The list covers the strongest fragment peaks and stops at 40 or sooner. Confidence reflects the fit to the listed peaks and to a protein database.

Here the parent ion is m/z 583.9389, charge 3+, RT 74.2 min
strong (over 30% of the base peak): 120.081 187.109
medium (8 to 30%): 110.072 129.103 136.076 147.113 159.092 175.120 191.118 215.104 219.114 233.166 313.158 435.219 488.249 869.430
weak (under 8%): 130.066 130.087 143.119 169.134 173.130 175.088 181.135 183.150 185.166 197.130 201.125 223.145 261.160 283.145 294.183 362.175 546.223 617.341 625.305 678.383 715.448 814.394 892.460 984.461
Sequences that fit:
1. DVFAFWDPFHPSER, very high
Modifications: none
Formula: C84H108N20O22
Theoretical neutral mass: 1748.7947 Da
Share of listed intensity explained: 63%
Cleavages seen: 7 of 13
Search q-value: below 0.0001
Assignments: 175.120 -> y1, 488.249 -> y4, 625.305 -> y5, 313.158 -> y5++, 869.430 -> y7, 435.219 -> y7++, 984.461 -> y8, 215.104 -> b2, 362.175 -> b3, 187.109 -> a2, 191.118 -> int FA-CO, 219.114 -> int FA, 110.072 -> immonium H, 120.081 -> immonium F, 159.092 -> immonium W

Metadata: Digestion enzyme: trypsin. The peptide ions were fragmented by HCD.